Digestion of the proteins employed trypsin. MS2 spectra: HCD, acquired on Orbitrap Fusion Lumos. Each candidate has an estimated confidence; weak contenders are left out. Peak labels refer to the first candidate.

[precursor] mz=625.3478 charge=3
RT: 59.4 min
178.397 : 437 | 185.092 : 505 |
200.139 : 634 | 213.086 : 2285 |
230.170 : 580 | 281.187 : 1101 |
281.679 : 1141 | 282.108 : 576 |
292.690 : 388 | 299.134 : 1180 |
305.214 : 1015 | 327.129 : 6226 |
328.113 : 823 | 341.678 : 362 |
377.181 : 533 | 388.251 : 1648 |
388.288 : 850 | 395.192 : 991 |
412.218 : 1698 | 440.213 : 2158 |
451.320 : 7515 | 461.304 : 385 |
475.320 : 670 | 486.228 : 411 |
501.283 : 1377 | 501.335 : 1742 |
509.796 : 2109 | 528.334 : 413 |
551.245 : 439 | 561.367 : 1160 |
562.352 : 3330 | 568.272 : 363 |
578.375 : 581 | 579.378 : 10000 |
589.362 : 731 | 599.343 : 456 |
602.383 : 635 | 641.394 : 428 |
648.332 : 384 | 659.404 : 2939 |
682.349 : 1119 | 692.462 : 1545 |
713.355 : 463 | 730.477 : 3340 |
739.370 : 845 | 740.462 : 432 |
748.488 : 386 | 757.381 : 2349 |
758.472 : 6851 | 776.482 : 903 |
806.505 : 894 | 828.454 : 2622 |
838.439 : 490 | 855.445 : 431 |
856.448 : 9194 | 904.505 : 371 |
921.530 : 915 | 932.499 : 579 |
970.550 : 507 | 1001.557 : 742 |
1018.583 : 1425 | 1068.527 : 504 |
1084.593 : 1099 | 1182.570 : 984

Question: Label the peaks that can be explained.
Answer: [(451.320, "y1 +K[+304.2071]"), (579.378, "y2 +Q"), (692.462, "y3 +I"), (806.505, "y4 +N"), (921.530, "y5 +D"), (1018.583, "y6 +P"), (509.796, "y6++"), (486.228, "b1 +[+304.2071]-T[+79.9663]"), (757.381, "b4 +ITG"), (856.448, "b5 +V"), (1068.527, "b7 +PD"), (1182.570, "b8 +N"), (561.367, "y2-H2O"), (562.352, "y2-NH3"), (281.679, "y2-NH3++"), (904.505, "y5-NH3"), (1001.557, "y6-NH3"), (501.283, "y6-NH3++"), (501.335, "b2-H3PO4"), (602.383, "b3-H3PO4"), (682.349, "b3-H2O"), (659.404, "b4-H3PO4"), (739.370, "b4-H2O"), (758.472, "b5-H3PO4"), (838.439, "b5-H2O"), (970.550, "b7-H3PO4"), (1084.593, "b8-H3PO4"), (828.454, "a5"), (185.092, "internal PD-CO"), (213.086, "internal PD"), (327.129, "internal PDN"), (440.213, "internal PDNI"), (568.272, "internal PDNIQ"), (305.214, "intact tag")]

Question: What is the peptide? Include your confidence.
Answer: [+304.2071]-T[+79.9663]ITGVPDNIQK[+304.2071] 99%

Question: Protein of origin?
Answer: Isoform 2 of NHS-like protein 1 (NHSL1, Q5SYE7-2), residues 209 to 219.

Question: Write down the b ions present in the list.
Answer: b1, b4, b5, b7 and b8.

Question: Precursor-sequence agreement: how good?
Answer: The theoretical value, m/z 625.3475, yields a relative error of +0.5 ppm.